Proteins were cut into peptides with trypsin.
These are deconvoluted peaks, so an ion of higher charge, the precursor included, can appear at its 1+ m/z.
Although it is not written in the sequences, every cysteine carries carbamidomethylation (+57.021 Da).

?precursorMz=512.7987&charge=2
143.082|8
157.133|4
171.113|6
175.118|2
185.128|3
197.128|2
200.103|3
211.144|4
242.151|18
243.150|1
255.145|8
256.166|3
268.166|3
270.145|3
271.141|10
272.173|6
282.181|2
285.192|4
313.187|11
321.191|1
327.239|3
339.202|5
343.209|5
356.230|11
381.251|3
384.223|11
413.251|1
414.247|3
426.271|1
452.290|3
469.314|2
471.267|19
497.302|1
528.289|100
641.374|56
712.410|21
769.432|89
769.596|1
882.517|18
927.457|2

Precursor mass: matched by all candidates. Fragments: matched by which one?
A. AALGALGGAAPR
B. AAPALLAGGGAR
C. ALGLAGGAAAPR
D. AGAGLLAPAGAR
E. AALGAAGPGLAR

Option A.

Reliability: 99%
Peak annotations: 143.082 is b2+, 157.133 is int. AL-CO, 171.113 is int. LG, 175.118 is y1+, 185.128 is int. AL, 200.103 is int. GAA, 242.151 is int. ALG, 255.145 is y2-NH3+, 256.166 is b3+, 272.173 is y2+, 285.192 is a4+, 313.187 is b4+, 321.191 is y7++, 343.209 is y3+, 356.230 is a5+, 384.223 is b5+, 414.247 is y4+, 471.267 is y5+, 528.289 is y6+, 641.374 is y7+, 712.410 is y8+, 769.432 is y9+, 882.517 is y10+